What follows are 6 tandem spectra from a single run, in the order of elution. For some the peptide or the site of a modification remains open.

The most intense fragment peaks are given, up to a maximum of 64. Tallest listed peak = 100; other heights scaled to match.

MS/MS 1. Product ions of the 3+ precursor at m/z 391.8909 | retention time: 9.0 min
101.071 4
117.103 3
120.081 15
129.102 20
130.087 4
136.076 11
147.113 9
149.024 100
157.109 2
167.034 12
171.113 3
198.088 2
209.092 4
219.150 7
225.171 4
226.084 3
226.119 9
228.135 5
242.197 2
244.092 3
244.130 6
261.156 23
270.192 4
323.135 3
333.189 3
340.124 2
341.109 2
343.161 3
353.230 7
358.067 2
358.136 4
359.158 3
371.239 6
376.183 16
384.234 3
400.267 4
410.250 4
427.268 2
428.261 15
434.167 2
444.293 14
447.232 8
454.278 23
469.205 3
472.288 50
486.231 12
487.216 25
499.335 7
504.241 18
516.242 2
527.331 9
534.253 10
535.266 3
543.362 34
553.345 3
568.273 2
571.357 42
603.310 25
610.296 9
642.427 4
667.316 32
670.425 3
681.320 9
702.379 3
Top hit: RLTTVVQDNK, 99%
Monoisotopic mass: 1172.6513 Da; Mass error: -0.4 ppm; Taxon: Clostridioides difficile
Ions assigned: {"y1 +K": 147.113, "y2 +N": 261.156, "y3 +D": 376.183, "y4 +Q": 504.241, "y5 +V": 603.310, "y6 +V": 702.379, "b2 +RL": 270.192, "b3 +T": 371.239, "b4 +T": 472.288, "b5 +V": 571.357, "b6 +V": 670.425, "y1-18": 129.102, "y1-17": 130.087, "y2-17": 244.130, "y3-17": 359.158, "y4-18": 486.231, "y4-17": 487.216, "b3-18": 353.230, "b4-18": 454.278, "b4-17^2+": 228.135, "b5-18": 553.345, "a2": 242.197, "a4": 444.293, "a5": 543.362, "a6": 642.427, "int. QD": 244.092, "int. VQD": 343.161, "int. QDN": 358.136, "Q immonium": 101.071}

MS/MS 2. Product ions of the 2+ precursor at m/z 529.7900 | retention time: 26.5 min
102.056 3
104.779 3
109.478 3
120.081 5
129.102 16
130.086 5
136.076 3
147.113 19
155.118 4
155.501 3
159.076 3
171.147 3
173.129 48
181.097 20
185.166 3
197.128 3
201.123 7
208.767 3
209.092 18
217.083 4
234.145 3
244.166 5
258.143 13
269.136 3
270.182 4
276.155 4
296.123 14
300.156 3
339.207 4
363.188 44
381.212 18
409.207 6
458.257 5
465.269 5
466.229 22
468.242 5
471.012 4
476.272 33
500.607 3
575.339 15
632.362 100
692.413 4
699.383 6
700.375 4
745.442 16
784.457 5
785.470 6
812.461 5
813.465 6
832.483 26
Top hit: EPSLGVISEK, 99%
Monoisotopic mass: 1057.5655 Da; Mass error: -0.1 ppm; Taxon: Clostridioides difficile
Ions assigned: {"y1 +K": 147.113, "y2 +E": 276.155, "y3 +S": 363.188, "y4 +I": 476.272, "y5 +V": 575.339, "y6 +G": 632.362, "y7 +L": 745.442, "y8 +S": 832.483, "y9^2+ +P": 465.269, "y1-18": 129.102, "y1-17": 130.086, "y2-18": 258.143, "y4-18": 458.257, "b2-18": 209.092, "b3-18": 296.123, "b4-18": 409.207, "b5-18": 466.229, "a1": 102.056, "int. SL-28": 173.129, "int. SL": 201.123, "int. SE": 217.083, "int. LGV": 270.182}

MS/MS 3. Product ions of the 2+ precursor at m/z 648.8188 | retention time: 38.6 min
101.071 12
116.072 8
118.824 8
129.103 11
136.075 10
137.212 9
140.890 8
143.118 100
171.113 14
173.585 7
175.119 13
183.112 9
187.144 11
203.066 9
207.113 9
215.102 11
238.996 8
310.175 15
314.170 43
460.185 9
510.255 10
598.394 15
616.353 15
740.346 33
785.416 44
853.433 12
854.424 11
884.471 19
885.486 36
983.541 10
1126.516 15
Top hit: GISDALTEAEYK, 90%
Monoisotopic mass: 1295.6245 Da; Mass error: -1.1 ppm; Taxon: Clostridioides difficile
Ions assigned: {"y2 +YK": 310.175, "y4 +AE": 510.255, "y6 +TE": 740.346, "y7 +L": 853.433, "y10 +SDA": 1126.516, "b2 +GI": 171.113, "y1-18": 129.103, "a2": 143.118, "Y immonium": 136.075}

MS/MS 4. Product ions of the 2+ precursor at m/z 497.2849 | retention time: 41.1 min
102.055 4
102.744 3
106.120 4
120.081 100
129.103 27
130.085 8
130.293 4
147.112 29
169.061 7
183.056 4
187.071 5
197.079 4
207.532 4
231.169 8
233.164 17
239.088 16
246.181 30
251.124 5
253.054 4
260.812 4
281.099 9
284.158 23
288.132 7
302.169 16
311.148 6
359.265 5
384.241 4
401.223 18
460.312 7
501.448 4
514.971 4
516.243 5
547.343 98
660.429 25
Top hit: EGFISTIVK, 99%
Monoisotopic mass: 992.5542 Da; Mass error: +1.0 ppm; Taxon: Clostridioides difficile
Ions assigned: {"y1 +K": 147.112, "y2 +V": 246.181, "y3 +I": 359.265, "y4 +T": 460.312, "y5 +S": 547.343, "y6 +I": 660.429, "b2 +EG": 187.071, "y1-18": 129.103, "y1-17": 130.085, "b2-18": 169.061, "b5-18": 516.243, "a1": 102.055, "int. IST-18": 284.158, "int. IST": 302.169, "F immonium": 120.081}

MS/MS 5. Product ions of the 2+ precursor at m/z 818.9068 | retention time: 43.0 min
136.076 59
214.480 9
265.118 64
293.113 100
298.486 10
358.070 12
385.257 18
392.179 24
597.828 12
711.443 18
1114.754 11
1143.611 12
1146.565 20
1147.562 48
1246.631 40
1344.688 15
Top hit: YEVVNSDDVLEINK, 60%
Ions assigned: {"y10": 1146.565, "y12 +VV": 1344.688, "b2 +YE": 293.113, "b3 +V": 392.179, "a2": 265.118, "Y immonium": 136.076}

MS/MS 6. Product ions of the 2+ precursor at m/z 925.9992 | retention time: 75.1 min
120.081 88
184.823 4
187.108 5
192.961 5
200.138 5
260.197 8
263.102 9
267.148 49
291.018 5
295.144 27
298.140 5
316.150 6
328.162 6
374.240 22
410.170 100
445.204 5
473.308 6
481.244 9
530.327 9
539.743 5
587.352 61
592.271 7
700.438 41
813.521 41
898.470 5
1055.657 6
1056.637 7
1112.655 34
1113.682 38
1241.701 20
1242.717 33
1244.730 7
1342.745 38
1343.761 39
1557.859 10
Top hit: FFDVTEGEILLGGVNIK, 99%
Monoisotopic mass: 1849.9826 Da; Mass error: +0.7 ppm; Taxon: Clostridioides difficile
Ions assigned: {"y2 +IK": 260.197, "y3 +N": 374.240, "y4 +V": 473.308, "y5 +G": 530.327, "y6 +G": 587.352, "y7 +L": 700.438, "y8 +L": 813.521, "y10 +EI": 1055.657, "y11 +G": 1112.655, "y12 +E": 1241.701, "y13 +T": 1342.745, "b2 +FF": 295.144, "b3 +D": 410.170, "b5-18": 592.271, "a2": 267.148, "int. FD": 263.102, "int. DVT-18": 298.140, "int. DVT": 316.150, "int. GGVN": 328.162, "F immonium": 120.081}

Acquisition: Source species: Clostridioides difficile 630. Sample details: strain: 630Δerm; genotype: wild type; material: cells; medium: brain heart infusion; treatment: none (control, before nisin); time: 0 min; extract: membrane fraction; method: Q Exactive, top10 DDA. Proteins were digested with trypsin. The experiment used HCD for fragmentation.